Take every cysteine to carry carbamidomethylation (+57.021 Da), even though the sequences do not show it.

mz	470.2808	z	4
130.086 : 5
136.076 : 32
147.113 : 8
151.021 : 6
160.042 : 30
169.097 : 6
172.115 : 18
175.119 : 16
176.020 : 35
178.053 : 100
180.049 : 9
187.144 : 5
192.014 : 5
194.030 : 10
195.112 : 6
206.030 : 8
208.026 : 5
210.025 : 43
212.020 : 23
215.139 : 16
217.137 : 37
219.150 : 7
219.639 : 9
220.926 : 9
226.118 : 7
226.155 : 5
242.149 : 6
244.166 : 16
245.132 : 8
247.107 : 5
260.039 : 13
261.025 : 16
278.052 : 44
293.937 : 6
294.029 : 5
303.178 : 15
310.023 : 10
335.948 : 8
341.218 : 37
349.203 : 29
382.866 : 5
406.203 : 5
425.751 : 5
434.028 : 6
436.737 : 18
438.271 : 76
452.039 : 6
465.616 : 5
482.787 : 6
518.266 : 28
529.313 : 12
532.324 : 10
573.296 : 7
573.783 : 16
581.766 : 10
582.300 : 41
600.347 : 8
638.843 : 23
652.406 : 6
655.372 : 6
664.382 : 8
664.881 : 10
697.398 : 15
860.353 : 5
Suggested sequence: TKGRPKAPQVYTIPPPK
ID confidence: 0.99
Theoretical neutral mass: 1877.0887 Da
Share of listed intensity explained: 23%
Cleavages seen: 8 of 16
Order not fixed by the main ion series: T1-Q9
Explained peaks: 130.086 [y1-NH3], 136.076 [Y immonium], 147.113 [y1], 219.639 [y4^2], 226.155 [y2-H2O], 244.166 [y2], 341.218 [y3], 438.271 [y4], 482.787 [b9^2], 532.324 [b10^2], 652.406 [y6], 655.372 [b12-H2O^2], 664.382 [b12^2], 664.881 [b12^2 isotope]

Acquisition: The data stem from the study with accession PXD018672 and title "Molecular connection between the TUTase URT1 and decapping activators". The biological source of the sample is Arabidopsis thaliana. Digestion protease: trypsin.